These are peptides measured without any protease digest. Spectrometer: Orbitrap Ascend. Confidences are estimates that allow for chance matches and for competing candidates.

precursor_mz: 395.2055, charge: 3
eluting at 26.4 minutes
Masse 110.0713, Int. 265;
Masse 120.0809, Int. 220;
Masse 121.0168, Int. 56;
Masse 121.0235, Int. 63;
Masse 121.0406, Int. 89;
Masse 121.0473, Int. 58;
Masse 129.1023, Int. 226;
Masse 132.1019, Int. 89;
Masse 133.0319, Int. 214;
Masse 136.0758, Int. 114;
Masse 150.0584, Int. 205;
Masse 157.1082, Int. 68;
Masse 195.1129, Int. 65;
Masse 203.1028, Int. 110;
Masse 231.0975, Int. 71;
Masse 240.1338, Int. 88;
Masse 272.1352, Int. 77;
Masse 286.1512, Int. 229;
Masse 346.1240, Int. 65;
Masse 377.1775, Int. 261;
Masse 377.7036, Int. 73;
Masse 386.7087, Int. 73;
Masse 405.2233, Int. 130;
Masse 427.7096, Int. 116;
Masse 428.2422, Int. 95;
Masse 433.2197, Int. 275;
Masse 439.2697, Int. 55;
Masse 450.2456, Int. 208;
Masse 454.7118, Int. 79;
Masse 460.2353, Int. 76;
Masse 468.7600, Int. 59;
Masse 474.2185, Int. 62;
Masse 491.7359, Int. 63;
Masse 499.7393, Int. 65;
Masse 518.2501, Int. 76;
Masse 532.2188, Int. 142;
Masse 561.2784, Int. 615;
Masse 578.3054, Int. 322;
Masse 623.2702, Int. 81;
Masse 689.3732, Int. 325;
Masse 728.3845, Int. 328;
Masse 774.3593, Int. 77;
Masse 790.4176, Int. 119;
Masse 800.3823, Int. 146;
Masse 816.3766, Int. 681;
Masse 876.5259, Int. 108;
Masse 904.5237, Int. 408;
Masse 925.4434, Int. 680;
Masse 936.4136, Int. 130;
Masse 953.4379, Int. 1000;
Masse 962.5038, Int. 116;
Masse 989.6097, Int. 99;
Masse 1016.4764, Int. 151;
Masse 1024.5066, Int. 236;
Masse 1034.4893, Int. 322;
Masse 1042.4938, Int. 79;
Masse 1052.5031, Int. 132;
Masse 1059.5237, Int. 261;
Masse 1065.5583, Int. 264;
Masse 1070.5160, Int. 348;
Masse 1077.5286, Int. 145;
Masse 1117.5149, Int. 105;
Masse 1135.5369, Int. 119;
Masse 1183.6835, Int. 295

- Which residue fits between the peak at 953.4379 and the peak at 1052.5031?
  The two peaks differ by 99.0652; this matches valine (V), residue mass 99.0684.

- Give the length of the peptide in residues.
  Number of residues: 9.

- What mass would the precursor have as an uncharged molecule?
  1182.595 Da = 3 × (m/z − 1.00728).

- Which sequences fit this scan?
  RDMEQRHVL 0.99

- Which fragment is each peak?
  110.0713: Imm-H
132.1019: y1
272.1352: b2
532.2188: b4
816.3766: b6
925.4434: a7
936.4136: b7-NH3
953.4379: b7
1024.5066: a8
1034.4893: b8-H2O
1052.5031: b8
Probably mixed in: REFQKTEDM, charge 3, m/z 395.19; its peaks: y1 150.0584, b2 286.1512, b3 433.2197, b4 561.2784, y5 623.2702, b5 689.3732, b6 790.4176